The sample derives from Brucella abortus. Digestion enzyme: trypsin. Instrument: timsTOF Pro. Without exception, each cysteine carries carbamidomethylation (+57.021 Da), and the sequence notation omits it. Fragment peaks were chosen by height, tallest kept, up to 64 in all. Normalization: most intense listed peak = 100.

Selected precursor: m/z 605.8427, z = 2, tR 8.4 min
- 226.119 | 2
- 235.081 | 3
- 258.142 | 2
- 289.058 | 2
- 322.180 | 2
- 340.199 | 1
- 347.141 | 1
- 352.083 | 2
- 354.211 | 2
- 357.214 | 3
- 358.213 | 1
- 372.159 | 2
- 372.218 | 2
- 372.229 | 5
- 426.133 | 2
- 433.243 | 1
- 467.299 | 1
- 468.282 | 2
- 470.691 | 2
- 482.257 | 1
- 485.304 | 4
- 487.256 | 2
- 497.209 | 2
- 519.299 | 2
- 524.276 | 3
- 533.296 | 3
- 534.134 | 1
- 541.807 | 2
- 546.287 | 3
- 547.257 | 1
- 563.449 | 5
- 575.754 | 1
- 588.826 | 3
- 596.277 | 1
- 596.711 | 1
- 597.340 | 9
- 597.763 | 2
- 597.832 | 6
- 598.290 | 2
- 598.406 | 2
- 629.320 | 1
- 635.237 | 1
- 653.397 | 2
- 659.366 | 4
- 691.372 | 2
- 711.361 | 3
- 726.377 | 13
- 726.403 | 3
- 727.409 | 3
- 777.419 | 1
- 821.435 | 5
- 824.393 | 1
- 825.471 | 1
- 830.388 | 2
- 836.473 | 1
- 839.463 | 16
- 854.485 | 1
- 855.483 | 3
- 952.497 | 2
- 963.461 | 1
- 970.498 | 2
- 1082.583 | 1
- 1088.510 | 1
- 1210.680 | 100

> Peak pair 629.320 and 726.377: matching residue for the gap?
That is a gap of 97.057, so it matches proline (P) (residue mass 97.053).

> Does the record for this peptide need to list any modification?
The answer is no.

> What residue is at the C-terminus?
Lysine (K).

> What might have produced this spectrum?
- KIDKPAADPQK, firm, 99%

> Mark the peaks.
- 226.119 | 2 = n/a
- 235.081 | 3 = n/a
- 258.142 | 2 = y2-NH3
- 289.058 | 2 = n/a
- 322.180 | 2 = n/a
- 340.199 | 1 = n/a
- 347.141 | 1 = n/a
- 352.083 | 2 = n/a
- 354.211 | 2 = b7-NH3^2
- 357.214 | 3 = b3
- 358.213 | 1 = n/a
- 372.159 | 2 = n/a
- 372.218 | 2 = n/a
- 372.229 | 5 = y3
- 426.133 | 2 = n/a
- 433.243 | 1 = n/a
- 467.299 | 1 = b4-H2O
- 468.282 | 2 = b4-NH3
- 470.691 | 2 = n/a
- 482.257 | 1 = n/a
- 485.304 | 4 = b4
- 487.256 | 2 = y4
- 497.209 | 2 = n/a
- 519.299 | 2 = n/a
- 524.276 | 3 = b10-NH3^2
- 533.296 | 3 = n/a
- 534.134 | 1 = n/a
- 541.807 | 2 = n/a
- 546.287 | 3 = n/a
- 547.257 | 1 = n/a
- 563.449 | 5 = n/a
- 575.754 | 1 = n/a
- 588.826 | 3 = n/a
- 596.277 | 1 = n/a
- 596.711 | 1 = n/a
- 597.340 | 9 = p-NH3^2
- 597.763 | 2 = n/a
- 597.832 | 6 = n/a
- 598.290 | 2 = n/a
- 598.406 | 2 = n/a
- 629.320 | 1 = y6
- 635.237 | 1 = n/a
- 653.397 | 2 = b6
- 659.366 | 4 = n/a
- 691.372 | 2 = n/a
- 711.361 | 3 = n/a
- 726.377 | 13 = y7
- 726.403 | 3 = n/a
- 727.409 | 3 = n/a
- 777.419 | 1 = n/a
- 821.435 | 5 = n/a
- 824.393 | 1 = n/a
- 825.471 | 1 = n/a
- 830.388 | 2 = n/a
- 836.473 | 1 = y8-H2O
- 839.463 | 16 = b8
- 854.485 | 1 = y8
- 855.483 | 3 = n/a
- 952.497 | 2 = n/a
- 963.461 | 1 = n/a
- 970.498 | 2 = n/a
- 1082.583 | 1 = y10
- 1088.510 | 1 = n/a
- 1210.680 | 100 = p

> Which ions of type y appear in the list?
y3, y4, y6, y7, y8 and y10.

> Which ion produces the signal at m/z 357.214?
The peak at m/z 357.214 is b3: the first 3 residues (KID), charge 1+.